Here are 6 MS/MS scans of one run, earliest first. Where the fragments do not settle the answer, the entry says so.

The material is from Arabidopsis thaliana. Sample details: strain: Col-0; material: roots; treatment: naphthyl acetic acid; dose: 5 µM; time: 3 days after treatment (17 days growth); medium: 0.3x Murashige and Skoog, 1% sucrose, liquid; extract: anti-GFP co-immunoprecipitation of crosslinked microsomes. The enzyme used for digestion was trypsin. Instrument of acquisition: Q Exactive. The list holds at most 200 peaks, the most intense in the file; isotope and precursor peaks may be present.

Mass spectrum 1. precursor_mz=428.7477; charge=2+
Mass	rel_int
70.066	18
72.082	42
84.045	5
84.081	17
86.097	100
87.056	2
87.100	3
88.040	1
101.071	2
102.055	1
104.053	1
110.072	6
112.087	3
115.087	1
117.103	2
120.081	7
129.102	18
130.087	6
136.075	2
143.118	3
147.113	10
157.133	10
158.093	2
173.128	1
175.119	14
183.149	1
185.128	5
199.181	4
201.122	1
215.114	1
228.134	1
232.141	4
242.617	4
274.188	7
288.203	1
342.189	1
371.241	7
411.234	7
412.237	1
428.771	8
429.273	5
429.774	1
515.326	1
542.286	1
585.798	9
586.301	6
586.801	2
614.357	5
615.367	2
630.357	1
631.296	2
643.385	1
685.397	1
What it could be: not identified

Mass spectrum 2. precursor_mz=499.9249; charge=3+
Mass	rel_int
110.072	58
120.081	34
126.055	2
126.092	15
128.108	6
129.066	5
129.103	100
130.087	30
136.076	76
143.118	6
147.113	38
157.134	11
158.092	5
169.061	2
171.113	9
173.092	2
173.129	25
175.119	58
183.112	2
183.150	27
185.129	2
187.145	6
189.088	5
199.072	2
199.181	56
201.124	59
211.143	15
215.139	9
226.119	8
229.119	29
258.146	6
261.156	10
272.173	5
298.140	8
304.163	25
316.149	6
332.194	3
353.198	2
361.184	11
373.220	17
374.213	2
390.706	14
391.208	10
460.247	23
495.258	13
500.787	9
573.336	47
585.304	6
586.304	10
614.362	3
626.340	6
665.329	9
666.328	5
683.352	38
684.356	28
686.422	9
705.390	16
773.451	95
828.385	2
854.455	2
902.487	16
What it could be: no peptide assigned

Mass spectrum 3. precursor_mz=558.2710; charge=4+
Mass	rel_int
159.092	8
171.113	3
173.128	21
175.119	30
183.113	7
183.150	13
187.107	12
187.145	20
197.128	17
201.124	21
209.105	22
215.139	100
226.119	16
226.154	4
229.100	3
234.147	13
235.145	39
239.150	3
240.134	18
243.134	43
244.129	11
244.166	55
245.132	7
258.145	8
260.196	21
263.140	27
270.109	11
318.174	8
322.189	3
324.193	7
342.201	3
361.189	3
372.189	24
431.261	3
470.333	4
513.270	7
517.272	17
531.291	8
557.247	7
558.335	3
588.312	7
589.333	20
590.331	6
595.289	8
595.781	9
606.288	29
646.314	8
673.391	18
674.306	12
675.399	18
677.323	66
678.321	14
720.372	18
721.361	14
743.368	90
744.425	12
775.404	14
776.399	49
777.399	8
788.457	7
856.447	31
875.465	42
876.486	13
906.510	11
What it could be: no reliable match

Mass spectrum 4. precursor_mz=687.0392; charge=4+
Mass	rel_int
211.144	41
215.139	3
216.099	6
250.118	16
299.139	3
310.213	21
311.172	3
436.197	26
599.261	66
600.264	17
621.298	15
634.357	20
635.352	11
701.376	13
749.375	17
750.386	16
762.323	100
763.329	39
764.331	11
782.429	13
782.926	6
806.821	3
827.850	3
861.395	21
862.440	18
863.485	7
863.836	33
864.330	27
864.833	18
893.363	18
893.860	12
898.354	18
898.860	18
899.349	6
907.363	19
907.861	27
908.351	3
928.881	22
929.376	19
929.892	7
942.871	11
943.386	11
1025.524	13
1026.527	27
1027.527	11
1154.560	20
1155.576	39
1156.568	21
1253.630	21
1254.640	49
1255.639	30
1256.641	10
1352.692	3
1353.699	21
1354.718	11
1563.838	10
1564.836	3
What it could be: no confident match

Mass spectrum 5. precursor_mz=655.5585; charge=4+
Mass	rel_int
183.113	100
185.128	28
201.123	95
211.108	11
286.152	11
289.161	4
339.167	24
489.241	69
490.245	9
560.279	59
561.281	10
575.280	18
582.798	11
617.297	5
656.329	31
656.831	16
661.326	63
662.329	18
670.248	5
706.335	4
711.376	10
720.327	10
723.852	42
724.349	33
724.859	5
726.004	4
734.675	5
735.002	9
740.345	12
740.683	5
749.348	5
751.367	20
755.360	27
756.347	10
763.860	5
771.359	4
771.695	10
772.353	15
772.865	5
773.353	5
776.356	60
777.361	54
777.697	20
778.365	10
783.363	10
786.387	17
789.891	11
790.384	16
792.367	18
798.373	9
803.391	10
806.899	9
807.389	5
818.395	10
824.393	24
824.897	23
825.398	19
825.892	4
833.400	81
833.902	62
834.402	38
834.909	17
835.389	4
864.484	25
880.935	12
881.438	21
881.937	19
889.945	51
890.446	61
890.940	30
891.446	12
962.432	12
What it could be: no confident match

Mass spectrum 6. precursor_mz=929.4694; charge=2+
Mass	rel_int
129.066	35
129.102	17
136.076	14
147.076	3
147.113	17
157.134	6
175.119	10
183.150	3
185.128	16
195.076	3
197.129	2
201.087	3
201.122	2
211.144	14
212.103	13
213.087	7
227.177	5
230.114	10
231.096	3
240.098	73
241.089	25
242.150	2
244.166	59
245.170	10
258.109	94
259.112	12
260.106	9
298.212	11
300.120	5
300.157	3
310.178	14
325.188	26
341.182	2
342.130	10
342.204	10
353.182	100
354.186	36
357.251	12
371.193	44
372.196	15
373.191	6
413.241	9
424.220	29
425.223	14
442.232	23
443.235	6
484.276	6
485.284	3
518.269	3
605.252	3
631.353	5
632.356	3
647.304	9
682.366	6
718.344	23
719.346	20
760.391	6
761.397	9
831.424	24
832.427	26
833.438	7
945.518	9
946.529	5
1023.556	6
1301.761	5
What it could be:
- QETESFIDLLMQIYK | 60%
Explained peaks:
129.10,y1-H2O
136.08,imm. Y
147.11,y1
230.11,a2
240.10,b2-H2O
258.11,b2
259.11,b2 isotope
310.18,y2
342.13,b3-NH3
342.20,int IDL
373.19,int LMQ
682.37,y5
1023.56,y8